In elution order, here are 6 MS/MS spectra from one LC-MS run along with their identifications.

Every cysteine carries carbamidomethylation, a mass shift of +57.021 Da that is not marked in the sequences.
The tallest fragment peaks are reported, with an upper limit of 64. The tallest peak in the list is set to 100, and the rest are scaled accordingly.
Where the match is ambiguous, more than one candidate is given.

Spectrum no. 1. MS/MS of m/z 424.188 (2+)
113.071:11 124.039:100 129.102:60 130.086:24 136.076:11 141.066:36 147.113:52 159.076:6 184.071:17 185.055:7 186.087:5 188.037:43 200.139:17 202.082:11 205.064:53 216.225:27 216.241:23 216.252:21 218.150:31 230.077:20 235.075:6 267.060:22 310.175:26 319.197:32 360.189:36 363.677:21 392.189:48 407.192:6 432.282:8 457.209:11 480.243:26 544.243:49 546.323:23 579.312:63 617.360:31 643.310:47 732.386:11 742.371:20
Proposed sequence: GM[+15.9949]VSM[+15.9949]YK
ID confidence: 99%
Formula: C35H58N8O12S2 | Bonds covered: 5 of 6 | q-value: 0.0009
Peak identities:
* 129.102 = y1-H2O
* 130.086 = y1-NH3
* 136.076 = immonium Y
* 141.066 = b2-CH4SO
* 147.113 = y1
* 205.064 = b2
* 310.175 = y2
* 392.189 = precursor-CH4SO^2+
* 457.209 = y3
* 480.243 = y4-CH4SO
* 544.243 = y4
* 579.312 = y5-CH4SO
* 643.310 = y5

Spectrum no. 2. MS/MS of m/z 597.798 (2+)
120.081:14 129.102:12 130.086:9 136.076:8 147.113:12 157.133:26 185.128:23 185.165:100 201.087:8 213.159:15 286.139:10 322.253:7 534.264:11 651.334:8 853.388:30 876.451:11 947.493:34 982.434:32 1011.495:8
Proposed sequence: VIESDDFIEK
ID confidence: 90%
Formula: C53H83N11O20 | Bonds covered: 4 of 9 | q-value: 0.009
Peak identities:
* 120.081 = immonium F
* 129.102 = y1-H2O
* 130.086 = y1-NH3
* 147.113 = y1
* 185.165 = a2
* 213.159 = b2
* 651.334 = y5
* 853.388 = y7
* 982.434 = y8

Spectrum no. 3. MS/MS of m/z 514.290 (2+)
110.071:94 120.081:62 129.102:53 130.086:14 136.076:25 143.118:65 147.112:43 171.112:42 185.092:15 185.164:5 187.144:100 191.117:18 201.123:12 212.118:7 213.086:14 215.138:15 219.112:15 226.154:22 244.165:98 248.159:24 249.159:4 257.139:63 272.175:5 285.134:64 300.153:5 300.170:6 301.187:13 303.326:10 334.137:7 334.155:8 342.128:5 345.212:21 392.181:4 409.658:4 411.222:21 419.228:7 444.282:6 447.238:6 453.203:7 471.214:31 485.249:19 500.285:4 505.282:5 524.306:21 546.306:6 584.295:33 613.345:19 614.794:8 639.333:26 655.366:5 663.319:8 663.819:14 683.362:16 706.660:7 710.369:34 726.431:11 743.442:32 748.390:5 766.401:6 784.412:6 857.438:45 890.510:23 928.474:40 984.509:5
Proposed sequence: HFWLVTPK
ID confidence: 99%
Formula: C52H74N12O10 | Bonds covered: 7 of 7 | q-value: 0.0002
Peak identities:
* 110.071 = immonium H
* 120.081 = immonium F
* 129.102 = y1-H2O
* 130.086 = y1-NH3
* 147.112 = y1
* 201.123 = int VT
* 226.154 = y2-H2O
* 244.165 = y2
* 257.139 = a2
* 272.175 = int WL-CO
* 285.134 = b2
* 300.170 = int WL
* 334.155 = int FW
* 345.212 = y3
* 444.282 = y4
* 447.238 = int FWL
* 453.203 = b3-H2O
* 471.214 = b3
* 500.285 = int WLVT
* 505.282 = precursor-H2O^2+
* 546.306 = int FWLV
* 584.295 = b4
* 655.366 = a5
* 683.362 = b5
* 743.442 = y6
* 766.401 = b6-H2O
* 784.412 = b6
* 890.510 = y7

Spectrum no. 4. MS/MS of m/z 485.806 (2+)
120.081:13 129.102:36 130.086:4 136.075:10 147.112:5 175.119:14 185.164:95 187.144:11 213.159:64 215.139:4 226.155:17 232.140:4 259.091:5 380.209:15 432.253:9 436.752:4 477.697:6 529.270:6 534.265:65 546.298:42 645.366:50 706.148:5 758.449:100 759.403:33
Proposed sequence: LVIVNLSGR
ID confidence: 99%
Formula: C43H79N13O12 | Bonds covered: 6 of 8 | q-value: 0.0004
Peak identities:
* 175.119 = y1
* 185.164 = a2
* 213.159 = b2
* 232.140 = y2
* 432.253 = y4
* 529.270 = y5-NH3
* 546.298 = y5
* 645.366 = y6
* 758.449 = y7

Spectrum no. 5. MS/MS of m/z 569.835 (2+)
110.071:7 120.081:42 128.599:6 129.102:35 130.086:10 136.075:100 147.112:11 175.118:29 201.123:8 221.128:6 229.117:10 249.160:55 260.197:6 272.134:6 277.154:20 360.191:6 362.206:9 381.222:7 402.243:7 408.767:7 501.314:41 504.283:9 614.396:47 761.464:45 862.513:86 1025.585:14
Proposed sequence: IYTFLVINR
ID confidence: 99%
Formula: C55H87N13O13 | Bonds covered: 6 of 8 | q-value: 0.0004
Peak identities:
* 120.081 = immonium F
* 136.075 = immonium Y
* 175.118 = y1
* 249.160 = a2
* 272.134 = y2-NH3
* 277.154 = b2
* 360.191 = b3-H2O
* 362.206 = int TFL
* 402.243 = y3
* 501.314 = y4
* 504.283 = y8-H2O^2+
* 614.396 = y5
* 761.464 = y6
* 862.513 = y7

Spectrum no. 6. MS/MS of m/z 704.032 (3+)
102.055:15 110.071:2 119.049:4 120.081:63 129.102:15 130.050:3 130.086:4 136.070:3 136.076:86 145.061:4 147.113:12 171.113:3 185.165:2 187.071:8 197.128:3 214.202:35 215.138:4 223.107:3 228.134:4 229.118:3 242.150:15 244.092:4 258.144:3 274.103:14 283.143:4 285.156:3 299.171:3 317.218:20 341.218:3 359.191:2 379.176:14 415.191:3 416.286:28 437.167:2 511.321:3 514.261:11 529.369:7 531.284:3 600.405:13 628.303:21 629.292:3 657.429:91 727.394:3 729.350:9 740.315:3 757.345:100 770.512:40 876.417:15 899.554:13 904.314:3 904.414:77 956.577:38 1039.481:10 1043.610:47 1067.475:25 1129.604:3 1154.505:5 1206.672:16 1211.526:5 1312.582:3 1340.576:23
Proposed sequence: REEVNEFYSGEIGAIVGLK
ID confidence: 99%
Formula: C94H148N24O31 | Bonds covered: 15 of 18 | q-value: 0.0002
Peak identities:
* 102.055 = immonium E
* 120.081 = immonium F
* 129.102 = y1-H2O
* 130.086 = y1-NH3
* 136.076 = immonium Y
* 145.061 = int SG
* 147.113 = y1
* 171.113 = int IG
* 187.071 = int GE
* 229.118 = int EV
* 242.150 = int IGA
* 244.092 = int NE
* 274.103 = int SGE
* 317.218 = y3
* 341.218 = int GAIV
* 379.176 = b6^2+
* 415.191 = b3
* 416.286 = y4
* 437.167 = int YSGE
* 514.261 = b4
* 529.369 = y5
* 600.405 = y6
* 628.303 = b5
* 657.429 = y7
* 729.350 = a6
* 740.315 = b6-NH3
* 757.345 = b6
* 770.512 = y8
* 876.417 = a7
* 899.554 = y9
* 904.414 = b7
* 956.577 = y10
* 1039.481 = a8
* 1043.610 = y11
* 1067.475 = b8
* 1154.505 = b9
* 1206.672 = y12
* 1211.526 = b10
* 1312.582 = a11
* 1340.576 = b11

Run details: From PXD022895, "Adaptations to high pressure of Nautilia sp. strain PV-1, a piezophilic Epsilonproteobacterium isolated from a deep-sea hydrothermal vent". Taxon: Nautilia sp. PV-1. The study examines how hydrostatic pressure affects protein expression in a piezophilic, thermophilic, chemolithoautotrophic deep-sea vent bacterium. Cells were grown in a high-pressure continuous culture at high pressure (20 MPa) and low pressure, and in low-pressure batch culture, and compared by label-free spectral-counting proteomics with two biological and two technical replicates. Experimental condition: strain: PV-1; material: cells; genome: NZ_CP026530. The sample was digested using trypsin. Data acquired on Q Exactive HF.